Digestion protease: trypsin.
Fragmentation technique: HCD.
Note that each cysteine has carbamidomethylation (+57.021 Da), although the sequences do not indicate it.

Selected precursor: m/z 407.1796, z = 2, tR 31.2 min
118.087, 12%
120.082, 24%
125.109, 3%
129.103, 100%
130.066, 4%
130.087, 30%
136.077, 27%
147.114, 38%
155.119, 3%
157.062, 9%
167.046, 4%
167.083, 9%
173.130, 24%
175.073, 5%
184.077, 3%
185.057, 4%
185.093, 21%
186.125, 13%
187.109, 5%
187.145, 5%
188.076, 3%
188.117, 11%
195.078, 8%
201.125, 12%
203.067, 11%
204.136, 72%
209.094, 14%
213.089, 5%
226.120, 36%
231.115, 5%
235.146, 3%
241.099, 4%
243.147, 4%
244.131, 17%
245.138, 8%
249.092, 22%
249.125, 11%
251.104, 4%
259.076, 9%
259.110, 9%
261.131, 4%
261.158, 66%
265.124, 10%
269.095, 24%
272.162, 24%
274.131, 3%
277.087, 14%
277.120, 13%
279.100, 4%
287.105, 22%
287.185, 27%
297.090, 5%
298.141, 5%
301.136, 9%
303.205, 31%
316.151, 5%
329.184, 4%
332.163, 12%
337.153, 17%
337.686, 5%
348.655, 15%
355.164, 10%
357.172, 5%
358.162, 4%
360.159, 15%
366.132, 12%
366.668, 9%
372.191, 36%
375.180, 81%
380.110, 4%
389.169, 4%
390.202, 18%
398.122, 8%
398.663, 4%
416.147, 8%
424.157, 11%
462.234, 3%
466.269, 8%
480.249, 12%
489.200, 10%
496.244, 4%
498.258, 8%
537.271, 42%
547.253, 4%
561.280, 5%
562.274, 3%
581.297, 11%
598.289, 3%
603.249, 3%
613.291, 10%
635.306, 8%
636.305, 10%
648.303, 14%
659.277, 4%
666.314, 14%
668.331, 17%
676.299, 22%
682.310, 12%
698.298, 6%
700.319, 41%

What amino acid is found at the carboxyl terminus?
It is lysine (K).

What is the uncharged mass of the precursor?
Evaluating 2 × (m/z − 1.00728) gives 812.345 Da.

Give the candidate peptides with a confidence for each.
M[Oxidation]EFENK
How sure: very strong, 99%

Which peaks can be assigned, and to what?
120.082 = immonium F | 129.103 = y(1)-18 | 130.087 = y(1)-17 | 147.114 = y(1) | 213.089 = b(2)-64 | 243.147 = y(2)-18 | 244.131 = y(2)-17 | 249.092 = a(2) | 259.076 = b(2)-18 | 261.158 = y(2) | 277.087 = b(2) | 360.159 = b(3)-64 | 372.191 = y(3)-18 | 375.180 = precursor-64^2 | 390.202 = y(3) | 398.663 = precursor-17^2 | 424.157 = b(3) | 489.200 = b(4)-64 | 537.271 = y(4) | 603.249 = b(5)-64 | 648.303 = y(5)-18 | 666.314 = y(5)

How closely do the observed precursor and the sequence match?
Taking 407.1760 as the calculated m/z, the error equals +8.8 ppm.